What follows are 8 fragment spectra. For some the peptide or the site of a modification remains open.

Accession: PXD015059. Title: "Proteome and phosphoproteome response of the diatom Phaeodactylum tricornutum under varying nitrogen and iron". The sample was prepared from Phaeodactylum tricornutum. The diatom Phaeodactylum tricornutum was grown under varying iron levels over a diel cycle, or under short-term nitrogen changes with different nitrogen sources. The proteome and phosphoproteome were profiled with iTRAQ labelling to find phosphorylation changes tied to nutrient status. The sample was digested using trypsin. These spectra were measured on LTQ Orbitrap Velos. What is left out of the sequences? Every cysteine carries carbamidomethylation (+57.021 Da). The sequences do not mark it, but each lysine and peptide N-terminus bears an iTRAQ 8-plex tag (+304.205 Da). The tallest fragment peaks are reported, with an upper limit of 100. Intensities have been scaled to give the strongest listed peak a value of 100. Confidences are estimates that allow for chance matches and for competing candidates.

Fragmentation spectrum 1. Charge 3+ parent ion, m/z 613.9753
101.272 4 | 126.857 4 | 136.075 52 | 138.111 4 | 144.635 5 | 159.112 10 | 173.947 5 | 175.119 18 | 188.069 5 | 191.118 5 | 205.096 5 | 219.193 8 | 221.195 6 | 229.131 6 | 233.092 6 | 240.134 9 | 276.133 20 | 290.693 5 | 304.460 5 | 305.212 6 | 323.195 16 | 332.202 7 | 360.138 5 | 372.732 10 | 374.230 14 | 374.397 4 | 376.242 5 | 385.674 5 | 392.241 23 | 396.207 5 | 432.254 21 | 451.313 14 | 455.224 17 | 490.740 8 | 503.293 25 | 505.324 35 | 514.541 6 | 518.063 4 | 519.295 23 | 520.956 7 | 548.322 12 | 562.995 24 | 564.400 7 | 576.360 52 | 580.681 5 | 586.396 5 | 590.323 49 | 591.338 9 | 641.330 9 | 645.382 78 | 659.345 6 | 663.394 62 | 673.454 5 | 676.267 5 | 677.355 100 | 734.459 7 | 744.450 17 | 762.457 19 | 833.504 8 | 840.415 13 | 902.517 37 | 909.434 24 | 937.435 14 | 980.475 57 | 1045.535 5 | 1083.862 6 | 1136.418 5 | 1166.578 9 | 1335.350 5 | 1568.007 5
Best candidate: SLASVAS[Phospho]YSSASVAR (secure)
Monoisotopic mass: 1838.9082 Da | Observed mass: 1838.904 Da
Assignments: 136.075 is imm Y, 175.119 is y1, 229.131 is y2-NH3, 305.212 is intact tag, 392.241 is b1, 432.254 is y4, 455.224 is y9-H3PO4++, 490.740 is y10-H3PO4++, 503.293 is y5, 505.324 is b2, 576.360 is b3, 590.323 is y6, 645.382 is b4-H2O, 659.345 is y7-H2O, 663.394 is b4, 677.355 is y7, 744.450 is b5-H2O, 762.457 is b5, 833.504 is b6, 840.415 is y8, 902.517 is b7-H3PO4, 909.434 is y9-H3PO4, 980.475 is y10-H3PO4, 1166.578 is y12-H3PO4

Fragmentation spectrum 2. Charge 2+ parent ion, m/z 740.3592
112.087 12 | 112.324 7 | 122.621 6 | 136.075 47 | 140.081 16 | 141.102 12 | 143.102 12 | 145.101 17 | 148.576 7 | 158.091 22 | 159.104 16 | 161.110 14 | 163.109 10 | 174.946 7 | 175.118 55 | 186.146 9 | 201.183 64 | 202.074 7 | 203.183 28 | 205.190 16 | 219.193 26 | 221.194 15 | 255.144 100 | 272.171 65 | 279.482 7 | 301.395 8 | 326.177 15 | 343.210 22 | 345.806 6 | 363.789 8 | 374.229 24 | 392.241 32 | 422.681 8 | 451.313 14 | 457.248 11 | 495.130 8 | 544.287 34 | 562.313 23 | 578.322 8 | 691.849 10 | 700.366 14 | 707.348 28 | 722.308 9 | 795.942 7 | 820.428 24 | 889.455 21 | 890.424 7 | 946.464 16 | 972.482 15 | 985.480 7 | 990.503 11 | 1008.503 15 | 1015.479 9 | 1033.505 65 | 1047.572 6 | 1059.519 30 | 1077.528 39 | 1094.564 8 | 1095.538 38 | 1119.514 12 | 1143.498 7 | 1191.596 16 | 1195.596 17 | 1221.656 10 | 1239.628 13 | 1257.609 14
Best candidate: STS[Phospho]LYSNAPR (favoured); alternatively S[Phospho]TSLYSNAPR (outside chance); alternatively ST[Phospho]SLYSNAPR (outside chance)
The peaks do not settle the modification site.
Observed mass: 1478.704 Da
Assignments for the first candidate: 112.087 is imm R-NH3, 136.075 is imm Y, 158.091 is y1-NH3, 175.118 is y1, 255.144 is y2-NH3, 272.171 is y2, 326.177 is y3-NH3, 343.210 is y3, 392.241 is b1, 457.248 is y4, 544.287 is y5, 562.313 is b3-H3PO4, 707.348 is y6, 820.428 is y7, 889.455 is y8-H3PO4, 990.503 is y9-H3PO4, 1119.514 is b7-H2O

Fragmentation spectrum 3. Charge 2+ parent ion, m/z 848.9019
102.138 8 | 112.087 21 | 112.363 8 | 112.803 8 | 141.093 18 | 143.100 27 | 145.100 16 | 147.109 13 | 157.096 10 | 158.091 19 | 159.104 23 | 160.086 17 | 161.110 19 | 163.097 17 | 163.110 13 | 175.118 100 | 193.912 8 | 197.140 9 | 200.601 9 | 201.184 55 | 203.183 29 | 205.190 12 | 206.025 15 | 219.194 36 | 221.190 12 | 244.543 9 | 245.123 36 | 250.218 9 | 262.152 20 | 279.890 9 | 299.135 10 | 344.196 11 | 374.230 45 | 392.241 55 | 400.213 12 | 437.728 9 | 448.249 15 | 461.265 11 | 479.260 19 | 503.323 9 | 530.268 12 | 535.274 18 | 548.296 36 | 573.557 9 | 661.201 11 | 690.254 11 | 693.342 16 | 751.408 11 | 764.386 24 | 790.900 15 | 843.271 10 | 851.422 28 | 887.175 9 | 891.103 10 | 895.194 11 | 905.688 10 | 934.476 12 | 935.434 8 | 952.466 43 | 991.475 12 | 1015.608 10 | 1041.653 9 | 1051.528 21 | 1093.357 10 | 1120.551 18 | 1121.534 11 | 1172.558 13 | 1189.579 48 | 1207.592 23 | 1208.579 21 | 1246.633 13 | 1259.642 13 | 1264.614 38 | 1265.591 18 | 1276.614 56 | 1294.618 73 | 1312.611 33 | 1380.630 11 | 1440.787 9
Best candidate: SSS[Phospho]VTSAASSSVSR (probable); alternatively SS[Phospho]SVTSAASSSVSR (outside chance)
The peaks do not settle the modification site.
Monoisotopic mass: 1695.7983 Da | Observed mass: 1695.789 Da
Assignments for the first candidate: 112.087 is imm R-NH3, 158.091 is y1-NH3, 175.118 is y1, 245.123 is y2-NH3, 262.152 is y2, 344.196 is y3-NH3, 392.241 is b1, 448.249 is y4, 461.265 is b2-H2O, 535.274 is y5, 548.296 is b3-H3PO4, 693.342 is y7, 764.386 is y8, 851.422 is y9, 934.476 is y10-H2O, 935.434 is y10-NH3, 952.466 is y10, 1051.528 is y11, 1120.551 is y12-H3PO4, 1207.592 is y13-H3PO4

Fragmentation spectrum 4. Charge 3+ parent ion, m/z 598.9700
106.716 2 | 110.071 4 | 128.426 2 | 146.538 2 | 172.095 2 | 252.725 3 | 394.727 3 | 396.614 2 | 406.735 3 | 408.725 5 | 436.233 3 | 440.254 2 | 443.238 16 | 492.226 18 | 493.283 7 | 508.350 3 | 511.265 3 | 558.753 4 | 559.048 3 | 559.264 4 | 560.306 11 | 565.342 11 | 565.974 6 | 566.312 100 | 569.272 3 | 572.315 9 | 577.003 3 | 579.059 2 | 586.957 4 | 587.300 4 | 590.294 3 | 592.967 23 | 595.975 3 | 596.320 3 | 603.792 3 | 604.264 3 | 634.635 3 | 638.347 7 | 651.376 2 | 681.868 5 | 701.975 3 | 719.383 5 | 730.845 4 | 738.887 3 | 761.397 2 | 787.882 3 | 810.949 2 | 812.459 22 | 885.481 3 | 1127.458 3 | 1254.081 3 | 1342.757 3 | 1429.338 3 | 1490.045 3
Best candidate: TATTHS[Phospho]PGSTVPVR (probable)
Monoisotopic mass: 1793.8980 Da | Observed mass: 1793.888 Da
Assignments: 110.071 is imm H, 406.735 is y8++, 408.725 is b5++, 443.238 is b6-H3PO4++, 492.226 is b6++, 558.753 is y10++, 560.306 is y11-H3PO4++, 566.312 is parent-H3PO4+++, 569.272 is b8++, 592.967 is parent-H2O+++, 812.459 is y8, 885.481 is b6-H3PO4

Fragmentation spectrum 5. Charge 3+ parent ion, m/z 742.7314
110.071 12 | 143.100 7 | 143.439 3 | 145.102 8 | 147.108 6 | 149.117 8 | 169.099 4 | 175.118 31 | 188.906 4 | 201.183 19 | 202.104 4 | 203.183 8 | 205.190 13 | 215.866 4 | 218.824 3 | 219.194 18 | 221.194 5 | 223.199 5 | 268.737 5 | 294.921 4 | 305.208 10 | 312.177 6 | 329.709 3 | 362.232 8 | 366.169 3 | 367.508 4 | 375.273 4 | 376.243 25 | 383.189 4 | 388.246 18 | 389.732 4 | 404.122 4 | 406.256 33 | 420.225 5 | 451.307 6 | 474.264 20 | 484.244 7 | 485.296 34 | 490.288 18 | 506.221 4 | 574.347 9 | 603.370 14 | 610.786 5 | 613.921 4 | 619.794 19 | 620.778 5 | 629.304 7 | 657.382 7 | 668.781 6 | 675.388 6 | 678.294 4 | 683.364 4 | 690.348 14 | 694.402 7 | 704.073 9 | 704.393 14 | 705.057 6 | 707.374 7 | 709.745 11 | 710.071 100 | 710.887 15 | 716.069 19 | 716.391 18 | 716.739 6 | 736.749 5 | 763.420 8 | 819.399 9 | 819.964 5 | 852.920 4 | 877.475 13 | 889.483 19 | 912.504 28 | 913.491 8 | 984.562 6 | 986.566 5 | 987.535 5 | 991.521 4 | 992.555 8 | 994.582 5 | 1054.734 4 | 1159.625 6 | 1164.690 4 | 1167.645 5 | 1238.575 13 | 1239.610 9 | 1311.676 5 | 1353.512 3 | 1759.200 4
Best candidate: ANILTGSES[Phospho]PKQHR (probable); alternatively ANILTGS[Phospho]ESPKQHR (outside chance)
The peaks do not settle the modification site.
Monoisotopic mass: 2225.1779 Da | Observed mass: 2225.172 Da
Assignments for the first candidate: 110.071 is imm H, 175.118 is y1, 305.208 is intact tag, 312.177 is y2, 376.243 is b1, 485.296 is y5++, 490.288 is b2, 603.370 is b3, 710.071 is parent-H3PO4+++, 763.420 is y11-H3PO4++, 819.964 is y12-H3PO4++, 1159.625 is b9-H3PO4, 1167.645 is y7-H3PO4, 1311.676 is y9-H3PO4

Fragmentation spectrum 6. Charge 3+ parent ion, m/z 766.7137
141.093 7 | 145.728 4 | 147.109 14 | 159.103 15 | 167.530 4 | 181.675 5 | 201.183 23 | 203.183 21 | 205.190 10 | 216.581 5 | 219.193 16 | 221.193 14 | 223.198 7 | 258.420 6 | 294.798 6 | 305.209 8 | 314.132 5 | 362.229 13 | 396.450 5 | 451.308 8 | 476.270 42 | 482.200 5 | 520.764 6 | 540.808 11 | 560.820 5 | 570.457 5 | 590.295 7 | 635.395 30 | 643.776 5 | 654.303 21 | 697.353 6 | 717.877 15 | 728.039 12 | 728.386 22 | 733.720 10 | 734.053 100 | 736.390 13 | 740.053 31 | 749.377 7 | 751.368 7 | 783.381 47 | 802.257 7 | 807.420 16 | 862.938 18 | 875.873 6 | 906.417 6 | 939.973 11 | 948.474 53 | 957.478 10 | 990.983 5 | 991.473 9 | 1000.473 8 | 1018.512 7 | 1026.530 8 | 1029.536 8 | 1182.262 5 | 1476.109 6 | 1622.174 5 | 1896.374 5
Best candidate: GNPYAPTDRYGS[Phospho]PSK (probable)
Monoisotopic mass: 2297.1303 Da | Observed mass: 2297.119 Da
Assignments: 305.209 is intact tag, 314.132 is int(PTD), 362.229 is b1, 451.308 is y1, 476.270 is b2, 635.395 is y3, 734.053 is parent-H3PO4+++, 736.390 is b4, 783.381 is b12-H3PO4++, 807.420 is b5, 862.938 is y13-H3PO4++

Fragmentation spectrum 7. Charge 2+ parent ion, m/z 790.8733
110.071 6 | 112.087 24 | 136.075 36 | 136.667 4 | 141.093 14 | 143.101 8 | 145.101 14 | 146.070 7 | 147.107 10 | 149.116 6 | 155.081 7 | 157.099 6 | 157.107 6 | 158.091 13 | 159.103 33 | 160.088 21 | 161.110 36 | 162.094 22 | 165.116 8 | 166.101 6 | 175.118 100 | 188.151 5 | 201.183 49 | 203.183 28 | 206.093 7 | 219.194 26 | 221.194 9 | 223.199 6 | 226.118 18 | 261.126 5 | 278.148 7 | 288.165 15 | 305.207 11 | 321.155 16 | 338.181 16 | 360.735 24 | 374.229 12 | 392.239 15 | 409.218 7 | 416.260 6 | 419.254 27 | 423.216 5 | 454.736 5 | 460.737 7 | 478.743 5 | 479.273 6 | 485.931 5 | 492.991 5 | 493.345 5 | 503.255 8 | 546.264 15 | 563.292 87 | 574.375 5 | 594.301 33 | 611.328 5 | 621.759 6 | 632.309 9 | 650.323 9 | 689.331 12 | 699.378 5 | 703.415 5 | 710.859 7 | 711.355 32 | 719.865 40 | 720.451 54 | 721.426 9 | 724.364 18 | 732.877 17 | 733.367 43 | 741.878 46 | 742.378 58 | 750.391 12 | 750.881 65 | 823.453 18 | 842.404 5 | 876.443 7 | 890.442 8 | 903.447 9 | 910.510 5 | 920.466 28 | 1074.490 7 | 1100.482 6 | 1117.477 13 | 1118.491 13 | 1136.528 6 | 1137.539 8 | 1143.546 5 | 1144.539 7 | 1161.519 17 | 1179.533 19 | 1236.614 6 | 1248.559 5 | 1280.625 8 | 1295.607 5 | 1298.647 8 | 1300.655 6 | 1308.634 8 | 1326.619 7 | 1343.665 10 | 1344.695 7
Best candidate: SSDRTS[Phospho]PGAYR (probable); alternatively SSDRT[Phospho]SPGAYR (outside chance)
The peaks do not settle the modification site.
Monoisotopic mass: 1579.7299 Da | Observed mass: 1579.732 Da
Assignments for the first candidate: 112.087 is imm R-NH3, 136.075 is imm Y, 157.107 is y1-H2O, 158.091 is y1-NH3, 175.118 is y1, 226.118 is int(PGA), 321.155 is y2-NH3, 338.181 is y2, 392.239 is b1, 409.218 is y3, 460.737 is b6-H3PO4++, 479.273 is b2, 546.264 is y5-NH3, 563.292 is y5, 594.301 is b3, 632.309 is y6-H3PO4, 733.367 is b4-NH3, 741.878 is parent-H3PO4++, 742.378 is parent-H3PO4++ 13C, 920.466 is b6-H3PO4, 1308.634 is b10-H3PO4

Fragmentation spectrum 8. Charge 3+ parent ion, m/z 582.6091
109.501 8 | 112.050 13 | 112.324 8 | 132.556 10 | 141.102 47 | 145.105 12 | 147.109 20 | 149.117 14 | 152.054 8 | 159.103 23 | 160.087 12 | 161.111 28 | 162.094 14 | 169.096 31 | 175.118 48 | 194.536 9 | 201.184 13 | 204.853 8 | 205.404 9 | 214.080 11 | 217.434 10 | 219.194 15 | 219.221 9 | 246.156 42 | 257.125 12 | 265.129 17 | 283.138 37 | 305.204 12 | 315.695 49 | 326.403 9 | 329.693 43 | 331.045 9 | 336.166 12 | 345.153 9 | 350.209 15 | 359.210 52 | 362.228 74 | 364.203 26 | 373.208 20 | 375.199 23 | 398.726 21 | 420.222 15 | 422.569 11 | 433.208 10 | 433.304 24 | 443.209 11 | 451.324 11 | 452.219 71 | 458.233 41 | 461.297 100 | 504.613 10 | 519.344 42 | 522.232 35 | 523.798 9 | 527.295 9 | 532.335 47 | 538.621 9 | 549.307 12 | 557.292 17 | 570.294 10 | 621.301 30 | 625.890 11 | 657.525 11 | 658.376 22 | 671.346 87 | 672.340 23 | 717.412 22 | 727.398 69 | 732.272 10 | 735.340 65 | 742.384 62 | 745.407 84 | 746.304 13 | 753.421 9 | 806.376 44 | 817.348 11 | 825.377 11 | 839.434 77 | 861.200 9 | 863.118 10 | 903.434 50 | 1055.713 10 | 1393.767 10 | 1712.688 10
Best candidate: GVAS[Phospho]GSPANVM[Oxidation]EAR (secure)
Monoisotopic mass: 1744.8122 Da | Observed mass: 1744.805 Da
Assignments: 175.118 is y1, 246.156 is y2, 283.138 is int(PAN), 362.228 is b1, 375.199 is y3, 420.222 is y8-CH4SO++, 433.304 is a2, 443.209 is y8-H2O++, 452.219 is y8++, 458.233 is y4-CH4SO, 461.297 is b2, 522.232 is y4, 532.335 is b3, 621.301 is y5, 658.376 is b5-H3PO4, 671.346 is y6-CH4SO, 735.340 is y6, 742.384 is y7-CH4SO, 745.407 is b6-H3PO4, 806.376 is y7, 825.377 is b6-H2O, 839.434 is y8-CH4SO, 903.434 is y8